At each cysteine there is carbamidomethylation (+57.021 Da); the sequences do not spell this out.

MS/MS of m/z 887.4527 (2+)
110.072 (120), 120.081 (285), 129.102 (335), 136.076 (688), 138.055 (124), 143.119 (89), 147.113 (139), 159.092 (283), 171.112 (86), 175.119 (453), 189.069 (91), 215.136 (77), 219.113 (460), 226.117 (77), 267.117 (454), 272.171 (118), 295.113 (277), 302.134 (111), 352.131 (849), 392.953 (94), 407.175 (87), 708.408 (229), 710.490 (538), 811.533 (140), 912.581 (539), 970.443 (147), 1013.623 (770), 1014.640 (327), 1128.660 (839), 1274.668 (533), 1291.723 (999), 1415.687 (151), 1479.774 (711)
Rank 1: YMGMYDTTTPVLLIR
Probability correct: 99%
Mods: none; Chemical formula: C80H128N18O23S2; Explained intensity: 65%; Bond coverage: 9 of 14; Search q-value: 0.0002; Protein match: Uncharacterized protein LOC725621 (LOC725621, A0A7M7MTQ2); Taxon: Apis mellifera; Order taken from the database: Y1-M2, P10-I14
Peak annotations: y11 = 1291.723; b3 = 352.131; y10 = 1128.660; y9 = 1013.623; y13 = 1479.774; Imm-Y = 136.076; y8 = 912.581; y6 = 710.490; a2 = 267.117; y1 = 175.119; b2 = 295.113; y7 = 811.533; internal MG = 189.069

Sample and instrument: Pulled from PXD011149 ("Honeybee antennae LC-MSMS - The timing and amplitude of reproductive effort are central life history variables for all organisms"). Sample: Apis mellifera. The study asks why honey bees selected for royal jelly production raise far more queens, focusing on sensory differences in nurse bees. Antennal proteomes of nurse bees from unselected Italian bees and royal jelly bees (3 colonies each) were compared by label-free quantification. Nurse bee antennae homogenized in liquid nitrogen, urea/thiourea/CHAPS lysis, trypsin digestion, high pH reversed-phase fractionation into 7 fractions; nano-LC-MS/MS on Q Exactive HF with EASY-nLC 1200; label-free quantification in PEAKS. The sample was digested using trypsin.